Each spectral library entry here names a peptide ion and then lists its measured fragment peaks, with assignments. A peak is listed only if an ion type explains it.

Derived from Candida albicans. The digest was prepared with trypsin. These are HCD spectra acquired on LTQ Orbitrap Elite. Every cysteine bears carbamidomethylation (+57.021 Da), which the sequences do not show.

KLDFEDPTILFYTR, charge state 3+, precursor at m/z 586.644
(102.0560,123) <immonium E>; (120.0818,1000) <immonium F>; (136.0766,429) <immonium Y>; (158.0931,53) <y1-NH3>; (171.1140,79) <int. PT-CO>; (175.1203,272) <y1>; (181.0983,64) <int. PT-H2O>; (187.1454,308) <int. TI-CO>; (199.1091,57) <int. PT>; (199.1820,78) <int. IL-CO>;
(201.1243,127) <int. LD-CO>; (215.1404,147) <int. TI>; (227.1770,47) <int. IL>; (229.1197,67) <int. LD>; (233.1663,117) <int. LF-CO>; (235.1092,281) <int. DF-CO>; (259.1411,103) <y2-NH3>; (261.1604,63) <int. LF>; (263.1045,102) <int. DF>; (276.1680,64) <y2>;
(422.2057,59) <y3-NH3>; (439.2328,255) <y3>; (633.3302,66) <b5>; (699.3870,469) <y5>; (748.3552,281) <b6>; (812.4716,141) <y6>; (928.4457,153) <b8-H2O>; (946.4542,130) <b8>; (1059.5371,68) <b9>
Assignment confidence: 0.99

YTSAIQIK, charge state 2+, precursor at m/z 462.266
(101.0720,58) <immonium Q>; (129.1031,98) <y1-H2O>; (130.0872,52) <y1-NH3>; (136.0766,1000) <immonium Y>; (147.1137,86) <y1>; (157.1345,25) <int. AI-CO>; (159.0775,21) <int. SA>; (171.0775,64) <int. TS-H2O>; (185.1293,19) <int. AI>; (189.0880,43) <int. TS>;
(214.1570,29) <int. IQ-CO>; (237.1247,260) <a2>; (242.1147,24) <int. TSA-H2O>; (242.1512,105) <int. IQ>; (247.1092,57) <b2-H2O>; (260.1257,29) <int. TSA>; (260.1985,89) <y2>; (265.1200,55) <b2>; (272.1620,66) <int. SAI>; (313.1890,32) <int. AIQ>;
(334.1407,19) <b3-H2O>; (370.2470,55) <y3-H2O>; (371.2300,80) <y3-NH3>; (373.2075,24) <int. TSAI>; (388.2576,67) <y3>; (400.2215,93) <int. SAIQ>; (501.3437,53) <y4>; (572.3799,47) <y5>; (659.4130,202) <y6>; (760.4612,103) <y7>
Assignment confidence: 0.99

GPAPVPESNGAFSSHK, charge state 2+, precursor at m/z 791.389
(110.0722,162) <immonium H>; (127.0876,264) <a2>; (129.1033,264) <y1-H2O>; (147.1138,171) <y1>; (155.0825,481) <b2>; (169.0981,98) <int. PA>; (169.1346,550) <int. PV-CO>; (197.1299,255) <int. PV>; (198.1256,59) <a3>; (199.1085,77) <int. PE-CO>;
(208.1092,159) <b3-H2O>; (226.1200,283) <b3>; (227.1035,130) <int. PE>; (284.1735,68) <y2>; (323.1732,185) <b4>; (363.1684,132) <int. GAFS>; (394.2476,341) <a5>; (422.2426,258) <b5>; (458.2363,101) <y4>; (571.7718,68) <y11-H2O++>;
(572.2685,94) <y11-H2O++ isotope>; (580.7739,595) <y11++>; (605.3102,72) <y5>; (678.8365,74) <y13++>; (733.3662,73) <y7>; (934.4418,192) <y9>; (1063.4847,85) <y10>; (1142.5336,106) <y11-H2O>; (1143.5292,108) <y11-H2O isotope>; (1160.5405,1000) <y11>;
(1259.6116,67) <y12>; (1356.6594,144) <y13>; (1427.6958,77) <y14>
Assignment confidence: 0.99